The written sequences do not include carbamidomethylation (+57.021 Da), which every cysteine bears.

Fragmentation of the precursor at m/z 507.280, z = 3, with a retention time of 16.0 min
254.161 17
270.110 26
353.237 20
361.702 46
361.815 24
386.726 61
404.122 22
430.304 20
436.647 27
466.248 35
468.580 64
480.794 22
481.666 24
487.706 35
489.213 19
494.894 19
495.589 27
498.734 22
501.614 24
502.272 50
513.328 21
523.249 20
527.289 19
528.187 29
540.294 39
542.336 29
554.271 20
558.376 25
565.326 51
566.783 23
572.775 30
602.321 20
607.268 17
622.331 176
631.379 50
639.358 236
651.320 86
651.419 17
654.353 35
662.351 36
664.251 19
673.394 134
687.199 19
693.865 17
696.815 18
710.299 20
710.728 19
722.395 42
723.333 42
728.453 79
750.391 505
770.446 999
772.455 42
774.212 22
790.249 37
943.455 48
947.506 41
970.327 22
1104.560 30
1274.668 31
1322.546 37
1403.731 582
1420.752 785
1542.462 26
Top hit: VPRPDGQPDQLGLK (confidence 99%)
Theoretical neutral mass: 1518.8154 Da
Neutral mass: 1518.818 Da
Peaks accounted for: 430.304 y4, 673.394 y6, 770.446 y7, 662.351 y12^2+, 1420.752 y13, 622.331 b6, 750.391 b7, 602.321 b11^2+, 1403.731 y13-17, 722.395 a7, 254.161 internal PR, 270.110 internal PDG, 651.320 internal PRPDGQ

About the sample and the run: This one is from Phytophthora nicotianae. Sample conditions: material: zoospore flagella membrane fraction; time: zoospore stage; medium: V8 liquid medium, then 2% water agar for 7 days, zoospores released in water; extract: membrane-enriched (Mem-PER), SDS-PAGE gel band in-gel tryptic digest. Protease for the digest: trypsin. The mass spectrometer used for acquisition was timsTOF Pro.